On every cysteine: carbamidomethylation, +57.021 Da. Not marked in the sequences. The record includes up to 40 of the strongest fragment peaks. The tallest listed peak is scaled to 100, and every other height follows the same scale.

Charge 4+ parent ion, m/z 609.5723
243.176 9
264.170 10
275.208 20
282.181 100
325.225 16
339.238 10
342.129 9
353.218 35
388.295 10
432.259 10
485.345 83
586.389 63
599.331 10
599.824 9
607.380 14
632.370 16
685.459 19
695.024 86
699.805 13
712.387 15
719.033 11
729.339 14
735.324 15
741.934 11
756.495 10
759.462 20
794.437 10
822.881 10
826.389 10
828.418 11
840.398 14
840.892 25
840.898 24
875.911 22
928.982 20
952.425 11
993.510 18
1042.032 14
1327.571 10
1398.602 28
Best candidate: APLAPEDEELLRDDDAVTPIKK
How sure: 0.99
PTMs: none; Calculated monoisotopic mass: 2434.2591 Da; Bonds covered: 11 of 21; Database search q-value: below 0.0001; Observed mass: 2434.260 Da; Order taken from the database: A1-L3, D7-E9, L10-D15
Fragment annotation: [(243.18, "y4²⁺"), (264.17, "b3-H2O"), (275.21, "y2"), (282.18, "b3"), (325.23, "a4"), (339.24, "PIK internal"), (342.13, "PED internal"), (353.22, "b4"), (388.30, "y3"), (432.26, "b5-H2O"), (485.35, "y4"), (586.39, "y5"), (685.46, "y6"), (695.02, "y18³⁺"), (756.50, "y7"), (840.40, "b15²⁺"), (840.90, "b15²⁺ M+1"), (875.91, "b16²⁺"), (928.98, "y16²⁺"), (952.43, "b9"), (993.51, "y17²⁺"), (1042.03, "y18²⁺")]

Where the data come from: The biological source of the sample is Arabidopsis thaliana. enzyme=trypsin. Which instrument? maXis.